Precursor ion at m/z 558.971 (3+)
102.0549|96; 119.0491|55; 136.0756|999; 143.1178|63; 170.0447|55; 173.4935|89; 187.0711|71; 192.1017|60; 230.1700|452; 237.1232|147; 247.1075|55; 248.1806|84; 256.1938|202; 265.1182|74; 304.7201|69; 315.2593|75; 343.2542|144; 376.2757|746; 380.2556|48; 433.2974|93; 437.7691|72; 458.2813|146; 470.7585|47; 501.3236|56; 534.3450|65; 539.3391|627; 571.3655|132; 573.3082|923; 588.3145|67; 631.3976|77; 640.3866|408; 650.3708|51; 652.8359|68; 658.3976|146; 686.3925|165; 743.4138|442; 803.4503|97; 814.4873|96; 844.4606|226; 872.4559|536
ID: (tmt)-LDDIGEYTYK(tmt) [99%]
Mods: a TMT 6/10/11-plex tag on the N-terminus and a TMT 6/10/11-plex tag on K10
Molecular formula: C71[13C]8H121N13[15N]2O24
Peak assignments: Imm-E (102.0549) | Imm-Y (136.0756) | internal GE (187.0711) | tag ion (230.1700) | internal YT-CO (237.1232) | internal YT-H2O (247.1075) | internal YT (265.1182) | a1 (315.2593) | b1 (343.2542) | y1 (376.2757) | b2 (458.2813) | y2 (539.3391) | b3 (573.3082) | y3 (640.3866) | a4 (658.3976) | b4 (686.3925) | b5 (743.4138) | y4 (803.4503) | a6 (844.4606) | b6 (872.4559)

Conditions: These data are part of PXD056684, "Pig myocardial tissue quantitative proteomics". The sample was sourced from Sus scrofa domesticus. The sample: strain: Large White; material: myocardial tissue. The digest was prepared with trypsin. How were the spectra acquired? On Orbitrap Fusion, using HCD.